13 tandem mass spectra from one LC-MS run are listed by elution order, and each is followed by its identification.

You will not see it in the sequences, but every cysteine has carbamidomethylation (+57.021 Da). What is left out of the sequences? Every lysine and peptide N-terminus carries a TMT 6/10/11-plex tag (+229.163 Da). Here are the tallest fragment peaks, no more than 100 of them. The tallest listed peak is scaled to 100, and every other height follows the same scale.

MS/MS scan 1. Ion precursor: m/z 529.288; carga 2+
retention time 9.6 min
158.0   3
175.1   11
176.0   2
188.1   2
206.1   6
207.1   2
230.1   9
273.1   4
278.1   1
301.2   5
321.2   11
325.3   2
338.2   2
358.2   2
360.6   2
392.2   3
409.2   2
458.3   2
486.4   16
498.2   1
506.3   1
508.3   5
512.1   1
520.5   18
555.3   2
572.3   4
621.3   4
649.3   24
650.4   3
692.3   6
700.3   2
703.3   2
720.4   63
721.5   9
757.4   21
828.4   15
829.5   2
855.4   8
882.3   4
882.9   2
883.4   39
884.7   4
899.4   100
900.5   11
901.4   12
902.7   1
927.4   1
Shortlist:
1) AGQYAYR	0.99
Fragment assignments: 175.1 y(1) | 273.1 a(1) | 301.2 b(1) | 321.2 y(2)-NH3 | 338.2 y(2) | 358.2 b(2) | 392.2 y(3)-NH3 | 409.2 y(3) | 458.3 a(3) | 486.4 b(3) | 520.5 parent-H2O(2+) | 572.3 y(4) | 621.3 a(4) | 649.3 b(4) | 650.4 b(4)+i | 692.3 a(5) | 700.3 y(5) | 720.4 b(5) | 721.5 b(5)+i | 757.4 y(6) | 855.4 a(6) | 883.4 b(6)

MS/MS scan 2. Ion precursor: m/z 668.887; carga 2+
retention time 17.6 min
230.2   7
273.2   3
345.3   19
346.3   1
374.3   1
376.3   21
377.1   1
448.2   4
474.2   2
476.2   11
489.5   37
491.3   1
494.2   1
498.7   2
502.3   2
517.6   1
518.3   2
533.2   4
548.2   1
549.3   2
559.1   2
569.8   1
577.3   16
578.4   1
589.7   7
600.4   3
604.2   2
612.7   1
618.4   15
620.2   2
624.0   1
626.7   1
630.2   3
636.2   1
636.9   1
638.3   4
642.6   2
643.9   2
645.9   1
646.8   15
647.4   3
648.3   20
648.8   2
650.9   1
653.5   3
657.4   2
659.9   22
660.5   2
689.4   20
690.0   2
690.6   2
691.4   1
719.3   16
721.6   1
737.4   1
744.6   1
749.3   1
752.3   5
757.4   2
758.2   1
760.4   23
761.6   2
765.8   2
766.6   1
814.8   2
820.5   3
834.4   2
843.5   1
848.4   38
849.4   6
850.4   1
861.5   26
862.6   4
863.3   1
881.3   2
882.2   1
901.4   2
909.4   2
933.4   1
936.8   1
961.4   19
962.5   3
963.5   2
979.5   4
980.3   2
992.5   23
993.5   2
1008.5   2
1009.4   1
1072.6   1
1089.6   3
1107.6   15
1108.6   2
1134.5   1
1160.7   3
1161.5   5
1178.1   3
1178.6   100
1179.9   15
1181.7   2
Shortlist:
1) DMTAAELK	0.99
Fragment assignments: 345.3 b(1) | 376.3 y(1) | 377.1 y(1)+i | 448.2 a(2) | 476.2 b(2) | 489.5 y(2) | 549.3 a(3) | 577.3 b(3) | 578.4 b(3)+i | 600.4 y(3)-H2O | 618.4 y(3) | 630.2 b(4)-H2O | 648.3 b(4) | 659.9 parent-H2O(2+) | 689.4 y(4) | 719.3 b(5) | 760.4 y(5) | 761.6 y(5)+i | 848.4 b(6) | 849.4 b(6)+i | 861.5 y(6) | 862.6 y(6)+i | 961.4 b(7) | 962.5 b(7)+i | 992.5 y(7) | 993.5 y(7)+i

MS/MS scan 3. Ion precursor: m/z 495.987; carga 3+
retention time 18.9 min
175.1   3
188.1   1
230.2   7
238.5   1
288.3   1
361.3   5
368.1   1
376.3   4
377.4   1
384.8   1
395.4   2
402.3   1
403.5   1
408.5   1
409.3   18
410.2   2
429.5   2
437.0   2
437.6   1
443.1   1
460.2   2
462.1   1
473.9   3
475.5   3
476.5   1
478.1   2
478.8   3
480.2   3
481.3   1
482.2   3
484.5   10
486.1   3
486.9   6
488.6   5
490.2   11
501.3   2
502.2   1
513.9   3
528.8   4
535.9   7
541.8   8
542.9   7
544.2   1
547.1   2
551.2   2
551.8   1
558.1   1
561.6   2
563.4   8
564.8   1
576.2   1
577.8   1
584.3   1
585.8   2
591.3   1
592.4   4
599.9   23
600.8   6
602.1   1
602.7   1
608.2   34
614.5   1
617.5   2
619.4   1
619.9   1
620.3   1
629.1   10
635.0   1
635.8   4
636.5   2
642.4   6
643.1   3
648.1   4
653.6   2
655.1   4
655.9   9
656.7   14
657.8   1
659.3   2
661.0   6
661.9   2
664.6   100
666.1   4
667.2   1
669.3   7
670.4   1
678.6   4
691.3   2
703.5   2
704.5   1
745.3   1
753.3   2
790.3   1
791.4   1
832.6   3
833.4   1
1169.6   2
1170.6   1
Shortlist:
1) MVKPGINLR	0.98
Fragment assignments: 175.1 y(1) | 361.3 b(1) | 409.3 b(3)(2+) | 460.2 b(2) | 490.2 parent-H2O(3+) | 513.9 y(7)(2+) | 563.4 y(8)(2+) | 599.9 b(7)(2+) | 656.7 b(8)(2+) | 669.3 y(6) | 670.4 y(6)+i

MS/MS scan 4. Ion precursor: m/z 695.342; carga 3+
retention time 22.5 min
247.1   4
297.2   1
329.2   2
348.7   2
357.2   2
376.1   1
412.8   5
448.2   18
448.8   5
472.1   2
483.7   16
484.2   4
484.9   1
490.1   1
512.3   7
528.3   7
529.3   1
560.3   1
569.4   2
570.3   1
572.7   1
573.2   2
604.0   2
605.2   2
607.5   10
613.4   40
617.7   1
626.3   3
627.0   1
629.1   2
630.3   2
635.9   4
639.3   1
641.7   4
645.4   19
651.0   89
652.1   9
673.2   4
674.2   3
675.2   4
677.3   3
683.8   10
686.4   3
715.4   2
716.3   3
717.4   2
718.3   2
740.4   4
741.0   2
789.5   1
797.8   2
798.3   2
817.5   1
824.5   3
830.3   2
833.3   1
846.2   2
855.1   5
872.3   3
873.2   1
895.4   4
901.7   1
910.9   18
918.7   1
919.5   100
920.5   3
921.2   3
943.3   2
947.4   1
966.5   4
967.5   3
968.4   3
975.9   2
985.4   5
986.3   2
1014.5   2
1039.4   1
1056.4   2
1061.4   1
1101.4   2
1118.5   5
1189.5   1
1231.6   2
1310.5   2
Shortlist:
1) VAGAPAQAAGNNDLDNELD	0.90
Fragment assignments: 247.1 y(2) | 448.2 b(8)(2+) | 483.7 b(9)(2+) | 512.3 b(10)(2+) | 528.3 b(4) | 529.3 b(4)+i | 626.3 b(12)(2+) | 683.8 b(13)(2+) | 740.4 b(14)(2+) | 824.5 b(7) | 855.1 b(16)(2+) | 895.4 b(8) | 910.9 b(17)-H2O(2+) or b(17)-NH3(2+) | 919.5 b(17)(2+) | 966.5 b(9) | 967.5 b(9)+i | 1118.5 y(10)

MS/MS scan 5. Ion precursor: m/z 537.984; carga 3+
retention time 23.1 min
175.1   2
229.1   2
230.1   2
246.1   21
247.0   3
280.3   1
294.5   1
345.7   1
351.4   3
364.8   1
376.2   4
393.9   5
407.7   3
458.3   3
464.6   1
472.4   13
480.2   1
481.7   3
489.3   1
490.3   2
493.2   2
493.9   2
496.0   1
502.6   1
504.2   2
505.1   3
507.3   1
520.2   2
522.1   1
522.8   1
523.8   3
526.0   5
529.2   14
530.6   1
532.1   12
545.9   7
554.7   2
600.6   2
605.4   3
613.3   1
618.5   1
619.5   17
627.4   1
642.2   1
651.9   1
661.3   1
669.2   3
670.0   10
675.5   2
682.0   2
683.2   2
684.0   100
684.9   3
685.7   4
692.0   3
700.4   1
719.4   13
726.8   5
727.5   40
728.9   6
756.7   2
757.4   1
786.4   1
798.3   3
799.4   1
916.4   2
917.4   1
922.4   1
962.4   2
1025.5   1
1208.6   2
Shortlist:
1) KNIEFFEAR	0.99
Fragment assignments: 175.1 y(1) | 246.1 y(2) | 351.4 b(2)(2+) | 407.7 b(3)(2+) | 472.4 b(4)(2+) | 532.1 parent-H2O(3+) | 545.9 b(5)(2+) | 619.5 b(6)(2+) | 669.2 y(5) | 684.0 b(7)(2+) | 719.4 b(8)(2+) | 798.3 y(6) | 799.4 y(6)+i

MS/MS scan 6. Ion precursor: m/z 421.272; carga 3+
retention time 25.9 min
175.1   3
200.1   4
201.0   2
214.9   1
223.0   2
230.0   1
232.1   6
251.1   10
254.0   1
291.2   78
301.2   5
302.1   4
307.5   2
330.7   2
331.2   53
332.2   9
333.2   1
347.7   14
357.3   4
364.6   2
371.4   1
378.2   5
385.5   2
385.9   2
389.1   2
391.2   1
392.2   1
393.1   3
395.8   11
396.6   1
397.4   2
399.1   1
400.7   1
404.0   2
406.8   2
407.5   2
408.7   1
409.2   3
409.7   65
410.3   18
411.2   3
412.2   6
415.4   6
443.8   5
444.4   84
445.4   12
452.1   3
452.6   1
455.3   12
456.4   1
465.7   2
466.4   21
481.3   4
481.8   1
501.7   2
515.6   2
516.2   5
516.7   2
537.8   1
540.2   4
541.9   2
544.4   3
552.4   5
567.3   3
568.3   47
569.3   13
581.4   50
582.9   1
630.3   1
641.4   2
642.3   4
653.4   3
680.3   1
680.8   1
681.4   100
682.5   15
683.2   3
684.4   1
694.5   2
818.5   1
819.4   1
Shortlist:
1) APGLLHIVGR	0.99
Fragment assignments: 175.1 y(1) | 232.1 y(2) | 291.2 y(5)(2+) | 301.2 b(1) | 331.2 y(3) | 347.7 y(6)(2+) | 409.7 b(6)(2+) | 444.4 y(4) | 445.4 y(4)+i | 455.3 b(3) | 456.4 b(3)+i | 466.4 b(7)(2+) | 481.3 y(9)(2+) | 544.4 b(9)(2+) | 568.3 b(4) | 569.3 b(4)+i | 581.4 y(5) | 681.4 b(5) | 682.5 b(5)+i

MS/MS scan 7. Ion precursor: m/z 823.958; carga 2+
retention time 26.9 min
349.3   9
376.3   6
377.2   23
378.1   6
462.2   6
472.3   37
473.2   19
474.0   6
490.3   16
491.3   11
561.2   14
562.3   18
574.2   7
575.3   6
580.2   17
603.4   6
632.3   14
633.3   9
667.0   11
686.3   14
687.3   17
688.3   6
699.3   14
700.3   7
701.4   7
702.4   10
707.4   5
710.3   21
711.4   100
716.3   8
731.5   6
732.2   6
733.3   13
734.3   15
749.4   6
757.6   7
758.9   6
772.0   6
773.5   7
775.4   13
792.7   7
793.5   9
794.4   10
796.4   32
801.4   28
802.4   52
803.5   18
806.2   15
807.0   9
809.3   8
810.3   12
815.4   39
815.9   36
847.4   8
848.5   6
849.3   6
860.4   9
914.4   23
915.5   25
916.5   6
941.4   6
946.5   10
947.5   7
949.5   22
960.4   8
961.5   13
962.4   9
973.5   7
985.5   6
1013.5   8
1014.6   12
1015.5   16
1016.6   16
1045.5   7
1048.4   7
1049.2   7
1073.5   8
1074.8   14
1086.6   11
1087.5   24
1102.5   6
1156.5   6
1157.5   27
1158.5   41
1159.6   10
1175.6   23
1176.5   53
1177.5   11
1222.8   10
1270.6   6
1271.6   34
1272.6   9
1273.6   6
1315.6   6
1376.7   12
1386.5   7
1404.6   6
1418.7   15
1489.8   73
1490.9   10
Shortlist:
1) FIAATNVNDTVPR	0.99
Fragment assignments: 349.3 a(1) | 377.2 b(1) | 378.1 b(1)+i | 462.2 a(2) | 472.3 y(4) | 490.3 b(2) | 561.2 b(3) | 632.3 b(4) | 701.4 y(6) | 716.3 b(5)-NH3 | 733.3 b(5) | 815.4 parent-H2O(2+) | 847.4 b(6) | 848.5 b(6)+i | 914.4 y(8) | 946.5 b(7) | 947.5 b(7)+i | 1015.5 y(9) | 1086.6 y(10) | 1157.5 y(11) | 1158.5 b(9)-NH3 | 1159.6 b(9)-NH3+i | 1175.6 b(9) | 1270.6 y(12)

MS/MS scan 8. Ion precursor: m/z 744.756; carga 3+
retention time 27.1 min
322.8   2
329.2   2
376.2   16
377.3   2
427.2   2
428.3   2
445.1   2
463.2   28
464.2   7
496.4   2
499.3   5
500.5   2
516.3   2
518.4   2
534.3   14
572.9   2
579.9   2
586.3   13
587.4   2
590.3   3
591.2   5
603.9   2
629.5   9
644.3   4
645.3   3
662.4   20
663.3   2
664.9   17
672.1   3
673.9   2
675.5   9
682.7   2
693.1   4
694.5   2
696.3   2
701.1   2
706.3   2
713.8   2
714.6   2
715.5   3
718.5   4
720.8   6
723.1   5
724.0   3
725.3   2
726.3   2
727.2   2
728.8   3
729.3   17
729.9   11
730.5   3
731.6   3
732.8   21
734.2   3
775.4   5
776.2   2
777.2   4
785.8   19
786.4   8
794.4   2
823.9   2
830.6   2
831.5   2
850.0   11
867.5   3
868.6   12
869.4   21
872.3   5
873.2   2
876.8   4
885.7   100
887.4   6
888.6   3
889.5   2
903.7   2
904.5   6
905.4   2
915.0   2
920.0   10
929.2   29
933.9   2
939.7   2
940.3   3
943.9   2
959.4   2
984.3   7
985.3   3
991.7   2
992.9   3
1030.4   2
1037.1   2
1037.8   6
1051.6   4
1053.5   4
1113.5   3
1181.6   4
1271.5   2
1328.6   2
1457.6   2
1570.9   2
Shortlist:
1) VVASPGQGQQFEIQASK	0.99
Fragment assignments: 329.2 b(1) | 376.2 y(1) | 377.3 y(1)+i | 428.3 b(2) | 463.2 y(2) or b(8)(2+) | 499.3 b(3) | 516.3 y(3)-H2O | 534.3 y(3) | 586.3 b(4) | 587.4 b(4)+i | 590.3 y(8)(2+) | 644.3 y(4)-H2O | 662.4 y(4) | 663.3 y(4)+i | 664.9 b(11)(2+) | 682.7 y(10)(2+) | 729.3 b(12)(2+) | 785.8 b(13)(2+) | 823.9 y(13)(2+) | 850.0 b(14)(2+) | 867.5 y(14)(2+) | 868.6 b(7) | 885.7 b(15)(2+) | 887.4 y(6)-NH3 | 904.5 y(6) | 905.4 y(6)+i | 920.0 b(16)-H2O(2+) | 929.2 b(16)(2+) | 1051.6 y(7) | 1053.5 b(9) | 1181.6 b(10) | 1328.6 b(11) | 1457.6 b(12) | 1570.9 b(13)

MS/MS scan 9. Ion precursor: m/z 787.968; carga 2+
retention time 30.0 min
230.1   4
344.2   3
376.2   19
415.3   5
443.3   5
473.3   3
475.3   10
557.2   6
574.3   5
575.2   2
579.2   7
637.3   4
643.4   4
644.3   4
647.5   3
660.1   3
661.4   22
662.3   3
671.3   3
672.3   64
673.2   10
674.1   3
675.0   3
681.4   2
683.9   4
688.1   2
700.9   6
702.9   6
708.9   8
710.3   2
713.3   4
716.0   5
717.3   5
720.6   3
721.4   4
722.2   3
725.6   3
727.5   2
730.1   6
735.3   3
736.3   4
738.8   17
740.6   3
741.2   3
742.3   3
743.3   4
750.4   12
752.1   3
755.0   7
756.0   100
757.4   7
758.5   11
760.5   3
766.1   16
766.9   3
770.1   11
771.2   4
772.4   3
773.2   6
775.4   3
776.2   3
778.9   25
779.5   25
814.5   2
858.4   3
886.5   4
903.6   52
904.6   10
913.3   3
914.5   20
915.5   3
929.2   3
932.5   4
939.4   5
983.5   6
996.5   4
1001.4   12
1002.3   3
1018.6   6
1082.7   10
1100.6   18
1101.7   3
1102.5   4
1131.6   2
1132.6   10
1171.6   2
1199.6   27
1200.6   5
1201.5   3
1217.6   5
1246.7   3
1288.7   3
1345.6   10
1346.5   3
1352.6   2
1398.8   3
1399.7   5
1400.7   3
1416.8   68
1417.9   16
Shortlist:
1) GGVNDLESVVK	0.99
Fragment assignments: 344.2 b(2) | 376.2 y(1) | 415.3 a(3) | 475.3 y(2) | 557.2 b(4) | 574.3 y(3) | 575.2 y(3)+i | 643.4 y(4)-H2O | 661.4 y(4) | 662.3 y(4)+i | 672.3 b(5) | 673.2 b(5)+i | 757.4 a(6) | 778.9 parent-H2O(2+) | 903.6 y(6) | 904.6 y(6)+i | 914.5 b(7) | 915.5 b(7)+i | 983.5 b(8)-H2O | 1001.4 b(8) | 1002.3 b(8)+i | 1018.6 y(7) | 1100.6 b(9) | 1101.7 b(9)+i | 1132.6 y(8) | 1171.6 a(10) | 1199.6 b(10) | 1200.6 b(10)+i | 1288.7 y(10)

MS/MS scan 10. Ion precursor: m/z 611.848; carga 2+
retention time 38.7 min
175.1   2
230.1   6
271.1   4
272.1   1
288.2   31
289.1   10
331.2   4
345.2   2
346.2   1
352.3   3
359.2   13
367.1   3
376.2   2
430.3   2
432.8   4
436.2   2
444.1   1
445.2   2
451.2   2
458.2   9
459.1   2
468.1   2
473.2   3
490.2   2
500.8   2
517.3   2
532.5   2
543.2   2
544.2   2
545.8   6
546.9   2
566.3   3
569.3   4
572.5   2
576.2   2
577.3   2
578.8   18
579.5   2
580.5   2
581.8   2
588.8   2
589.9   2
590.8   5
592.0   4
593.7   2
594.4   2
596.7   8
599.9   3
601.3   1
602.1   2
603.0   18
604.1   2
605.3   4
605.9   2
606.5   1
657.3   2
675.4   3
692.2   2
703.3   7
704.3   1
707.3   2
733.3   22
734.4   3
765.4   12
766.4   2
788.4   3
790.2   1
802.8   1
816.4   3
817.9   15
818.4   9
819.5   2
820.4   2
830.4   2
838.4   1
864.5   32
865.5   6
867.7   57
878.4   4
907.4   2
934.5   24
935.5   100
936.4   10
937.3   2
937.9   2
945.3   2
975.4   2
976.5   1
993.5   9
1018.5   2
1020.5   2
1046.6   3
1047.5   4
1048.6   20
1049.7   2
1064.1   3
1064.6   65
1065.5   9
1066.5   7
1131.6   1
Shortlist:
1) EVFQMALR	0.99
Fragment assignments: 175.1 y(1) | 271.1 y(2)-NH3 | 288.2 y(2) | 331.2 a(1) | 359.2 y(3) or b(1) | 430.3 a(2) | 458.2 b(2) | 459.1 b(2)+i | 473.2 y(4)-NH3 | 490.2 y(4) | 577.3 a(3) | 603.0 parent-H2O(2+) | 605.3 b(3) | 733.3 b(4) | 734.4 b(4)+i | 765.4 y(6) | 766.4 y(6)+i | 864.5 y(7) | 865.5 y(7)+i | 935.5 b(6) | 936.4 b(6)+i | 1020.5 a(7) | 1048.6 b(7) | 1049.7 b(7)+i

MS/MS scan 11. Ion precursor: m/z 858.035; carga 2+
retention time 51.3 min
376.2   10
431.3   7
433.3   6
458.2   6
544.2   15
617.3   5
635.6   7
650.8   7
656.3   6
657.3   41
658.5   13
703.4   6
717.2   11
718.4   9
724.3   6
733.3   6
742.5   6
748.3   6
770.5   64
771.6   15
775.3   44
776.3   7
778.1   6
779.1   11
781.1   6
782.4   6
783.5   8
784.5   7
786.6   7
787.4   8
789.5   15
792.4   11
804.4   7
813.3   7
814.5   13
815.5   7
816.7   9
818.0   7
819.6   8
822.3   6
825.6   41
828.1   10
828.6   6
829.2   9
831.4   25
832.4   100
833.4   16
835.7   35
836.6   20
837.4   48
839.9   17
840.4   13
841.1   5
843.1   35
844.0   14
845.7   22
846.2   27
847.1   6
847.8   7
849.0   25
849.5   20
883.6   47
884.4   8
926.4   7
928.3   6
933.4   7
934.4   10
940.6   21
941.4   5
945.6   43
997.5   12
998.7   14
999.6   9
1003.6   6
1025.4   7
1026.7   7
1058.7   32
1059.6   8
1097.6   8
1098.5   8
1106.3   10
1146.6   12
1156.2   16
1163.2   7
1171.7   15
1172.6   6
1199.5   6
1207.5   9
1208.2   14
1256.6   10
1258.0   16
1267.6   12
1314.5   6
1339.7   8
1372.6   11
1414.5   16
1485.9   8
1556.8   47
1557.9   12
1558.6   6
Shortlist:
1) SNILLIGPTGSGK	0.99
Fragment assignments: 376.2 y(1) | 431.3 b(2) | 433.3 y(2) | 544.2 b(3) | 657.3 b(4) | 658.5 b(4)+i | 742.5 a(5) | 770.5 b(5) | 771.6 b(5)+i | 775.3 y(6) | 776.3 y(6)+i | 814.5 y(7)-H2O | 832.4 y(7) | 833.4 y(7)+i | 849.0 parent-H2O(2+) | 883.6 b(6) | 884.4 b(6)+i | 940.6 b(7) | 941.4 b(7)+i | 945.6 y(8) | 1058.7 y(9) | 1059.6 y(9)+i | 1171.7 y(10) | 1172.6 y(10)+i | 1339.7 b(12)

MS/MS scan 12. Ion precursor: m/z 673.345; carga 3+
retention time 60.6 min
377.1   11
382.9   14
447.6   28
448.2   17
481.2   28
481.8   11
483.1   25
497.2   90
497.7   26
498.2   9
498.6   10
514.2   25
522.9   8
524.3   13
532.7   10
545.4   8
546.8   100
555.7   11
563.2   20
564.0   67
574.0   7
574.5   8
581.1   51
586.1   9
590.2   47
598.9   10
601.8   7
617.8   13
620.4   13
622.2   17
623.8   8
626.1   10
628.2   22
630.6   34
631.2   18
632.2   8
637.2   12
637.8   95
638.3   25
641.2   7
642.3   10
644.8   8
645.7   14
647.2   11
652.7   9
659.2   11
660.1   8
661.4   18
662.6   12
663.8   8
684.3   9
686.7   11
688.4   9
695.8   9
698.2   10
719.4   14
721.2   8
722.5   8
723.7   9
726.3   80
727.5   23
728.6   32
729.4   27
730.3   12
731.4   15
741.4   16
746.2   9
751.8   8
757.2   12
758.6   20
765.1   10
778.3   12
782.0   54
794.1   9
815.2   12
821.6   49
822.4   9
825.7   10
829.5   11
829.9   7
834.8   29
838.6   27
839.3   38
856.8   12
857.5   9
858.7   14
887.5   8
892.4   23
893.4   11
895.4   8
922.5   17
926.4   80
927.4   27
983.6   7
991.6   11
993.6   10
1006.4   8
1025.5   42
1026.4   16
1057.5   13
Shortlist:
1) HLPDSDVVSIYDAAMR	0.99
Fragment assignments: 377.1 y(3) | 448.2 y(4) | 497.2 b(7)(2+) | 546.8 b(8)(2+) | 563.2 y(5) | 590.2 b(9)(2+) | 620.4 y(11)(2+) | 637.8 b(10)-H2O(2+) | 726.3 y(6) | 728.6 b(11)(2+) | 821.6 b(13)(2+) | 839.3 y(7) | 922.5 b(15)(2+) | 926.4 y(8) | 927.4 y(8)+i | 993.6 b(7) | 1025.5 y(9) | 1026.4 y(9)+i

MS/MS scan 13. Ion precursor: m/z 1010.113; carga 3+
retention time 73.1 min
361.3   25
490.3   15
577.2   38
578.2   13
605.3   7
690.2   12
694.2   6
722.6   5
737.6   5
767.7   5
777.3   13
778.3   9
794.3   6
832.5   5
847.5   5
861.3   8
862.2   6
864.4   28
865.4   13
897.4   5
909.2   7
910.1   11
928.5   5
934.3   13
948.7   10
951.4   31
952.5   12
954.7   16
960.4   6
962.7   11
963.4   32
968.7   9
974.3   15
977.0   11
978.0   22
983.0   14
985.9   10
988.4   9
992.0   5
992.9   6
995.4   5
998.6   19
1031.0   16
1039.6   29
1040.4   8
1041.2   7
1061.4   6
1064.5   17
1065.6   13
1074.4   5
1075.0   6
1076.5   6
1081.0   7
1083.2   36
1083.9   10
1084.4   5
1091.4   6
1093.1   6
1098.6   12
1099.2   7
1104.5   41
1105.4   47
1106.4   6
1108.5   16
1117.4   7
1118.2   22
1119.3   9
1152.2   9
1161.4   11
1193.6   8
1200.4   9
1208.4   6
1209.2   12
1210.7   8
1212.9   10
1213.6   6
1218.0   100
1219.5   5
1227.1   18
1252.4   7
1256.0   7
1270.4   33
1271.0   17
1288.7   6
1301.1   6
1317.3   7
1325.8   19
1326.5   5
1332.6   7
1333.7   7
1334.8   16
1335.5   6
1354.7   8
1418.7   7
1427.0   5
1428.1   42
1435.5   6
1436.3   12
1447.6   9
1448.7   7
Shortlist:
1) LADNDSDGSPMDSDGEELSSSISEWR	0.99
Fragment assignments: 361.3 y(2) | 490.3 y(3) | 577.2 y(4) | 578.2 y(4)+i | 690.2 y(5) | 777.3 y(6) | 864.4 y(7) | 865.4 y(7)+i | 951.4 y(8) | 952.5 y(8)+i | 960.4 b(7) | 963.4 y(17)(2+) | 983.0 b(17)(2+) | 1039.6 b(18)(2+) | 1064.5 y(9) | 1065.6 y(9)+i | 1076.5 a(9) | 1083.2 b(19)(2+) | 1104.5 b(9) | 1117.4 b(20)-H2O(2+) | 1193.6 y(10) | 1270.4 b(23)(2+) | 1332.6 b(11) | 1333.7 b(11)+i | 1428.1 b(25)(2+) | 1447.6 b(12) | 1448.7 b(12)+i

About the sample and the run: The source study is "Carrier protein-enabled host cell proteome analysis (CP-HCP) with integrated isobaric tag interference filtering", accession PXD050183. This sample is of Escherichia coli origin. Sample conditions: strain: DH5-alpha; material: cell lysate digest; medium: LB broth. Protein cleavage by trypsin. The fragmentation method was CID, and the measurements were made on Orbitrap Fusion. The fragment scans are low resolution (about ±0.5 m/z).